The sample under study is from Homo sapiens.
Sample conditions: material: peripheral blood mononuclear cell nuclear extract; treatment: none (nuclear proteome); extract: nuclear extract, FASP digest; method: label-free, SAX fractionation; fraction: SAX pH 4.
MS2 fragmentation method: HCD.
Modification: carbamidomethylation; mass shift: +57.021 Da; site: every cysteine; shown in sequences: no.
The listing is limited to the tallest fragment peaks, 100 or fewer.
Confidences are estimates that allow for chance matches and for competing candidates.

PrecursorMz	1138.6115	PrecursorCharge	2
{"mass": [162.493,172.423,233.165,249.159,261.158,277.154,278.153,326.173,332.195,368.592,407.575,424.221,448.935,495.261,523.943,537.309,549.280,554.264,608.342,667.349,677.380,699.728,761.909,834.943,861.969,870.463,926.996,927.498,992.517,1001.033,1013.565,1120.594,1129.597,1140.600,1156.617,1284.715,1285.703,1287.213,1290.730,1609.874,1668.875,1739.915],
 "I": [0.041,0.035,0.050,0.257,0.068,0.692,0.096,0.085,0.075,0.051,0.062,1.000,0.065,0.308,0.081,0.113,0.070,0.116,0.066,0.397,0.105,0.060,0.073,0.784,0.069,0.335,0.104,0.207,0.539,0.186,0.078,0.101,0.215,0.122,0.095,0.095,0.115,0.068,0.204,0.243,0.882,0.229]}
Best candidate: LYFIAPSGHGLKPLDIEFMK
Estimated probability: 0.99
Modified residues: none | Mass error: +0.4 ppm | Intensity explained: 87% | Protein match: Septin-7 (SEPTIN7, Q16181) | Residues: 162-181 | Taxon: Homo sapiens | Order not shown by the fragments: L1-Y2, P6-H9, G10-L11, P13-D15, E17-F18, M19-K20
Ions assigned:
- internal FI-CO, 233.165
- a2, 249.159
- internal FI, 261.158
- b2, 277.154
- y2, 278.153
- internal PLD, 326.173
- internal FIA, 332.195
- b3, 424.221
- internal YFIA, 495.261
- b4, 537.309
- internal PSGHGL, 549.280
- y4, 554.264
- b5, 608.342
- y5, 667.349
- y15(2+), 834.943
- b16(2+), 861.969
- y16(2+), 870.463
- y17(2+), 926.996
- y17(2+) 13C, 927.498
- y8, 992.517
- y9, 1120.594
- parent-H2O(2+), 1129.597
- b11, 1156.617
- b12, 1284.715
- y11, 1290.730
- b15, 1609.874
- y15, 1668.875
- y16, 1739.915